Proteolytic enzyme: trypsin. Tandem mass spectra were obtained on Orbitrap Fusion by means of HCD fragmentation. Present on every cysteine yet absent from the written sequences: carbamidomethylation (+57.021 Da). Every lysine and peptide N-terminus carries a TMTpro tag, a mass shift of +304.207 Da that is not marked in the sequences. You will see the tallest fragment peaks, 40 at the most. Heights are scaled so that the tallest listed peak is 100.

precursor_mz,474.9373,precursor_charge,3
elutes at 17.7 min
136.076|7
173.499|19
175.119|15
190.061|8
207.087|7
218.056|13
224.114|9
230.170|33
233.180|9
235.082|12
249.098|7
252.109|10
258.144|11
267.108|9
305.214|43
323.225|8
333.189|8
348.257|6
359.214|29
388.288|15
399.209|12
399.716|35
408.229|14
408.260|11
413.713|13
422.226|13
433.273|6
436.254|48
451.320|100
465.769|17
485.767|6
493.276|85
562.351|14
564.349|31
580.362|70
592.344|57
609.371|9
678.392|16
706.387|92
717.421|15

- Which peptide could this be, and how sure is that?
  MGVNHEK
Match probability: 99%

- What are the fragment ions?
  int(NH-CO) 224.114, int(HE-H2O) 249.098, int(NH) 252.109, int(HE) 267.108, intact tag 305.214, y3^2 359.214, a1 408.260, b5-NH3^2 413.713, b5^2 422.226, b1 436.254, y1 451.320, y5^2 465.769, y6-NH3^2 485.767, b2 493.276, y2-H2O 562.351, a3 564.349, y2 580.362, b3 592.344, a4 678.392, b4 706.387, y3 717.421

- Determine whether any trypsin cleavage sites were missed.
  None.

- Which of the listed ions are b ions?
  b1, b2, b3, b4 and b5.

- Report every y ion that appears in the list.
  y1, y2, y3 and y5.

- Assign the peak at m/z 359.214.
  The peak at m/z 359.214 is the ion y3^2, which here means the last 3 residues (HEK), charge 2+.